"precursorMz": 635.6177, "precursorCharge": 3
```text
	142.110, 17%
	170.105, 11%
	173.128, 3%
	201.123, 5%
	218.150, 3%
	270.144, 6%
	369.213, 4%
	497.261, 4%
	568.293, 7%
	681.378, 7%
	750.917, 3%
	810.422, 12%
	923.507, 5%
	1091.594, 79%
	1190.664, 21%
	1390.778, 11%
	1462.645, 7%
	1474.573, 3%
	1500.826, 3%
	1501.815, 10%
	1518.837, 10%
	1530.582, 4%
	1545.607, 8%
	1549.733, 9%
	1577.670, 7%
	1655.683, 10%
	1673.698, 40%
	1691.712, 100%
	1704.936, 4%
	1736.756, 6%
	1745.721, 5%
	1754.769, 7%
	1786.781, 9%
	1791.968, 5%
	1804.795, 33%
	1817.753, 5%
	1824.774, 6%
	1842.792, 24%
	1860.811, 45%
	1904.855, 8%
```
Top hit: unassigned
Precursor neutral mass: 1903.831 Da

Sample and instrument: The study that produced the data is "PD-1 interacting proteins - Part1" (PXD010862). Taxon: Mus musculus. Conditions of this sample: material: CD4+ effector T cells; extract: Strep-Tactin affinity purification of PD-1 complexes. Protein cleavage by trypsin. The instrument in this experiment was Orbitrap Fusion Lumos. Where isotope peaks gave a fragment's charge, it was converted to its singly charged m/z.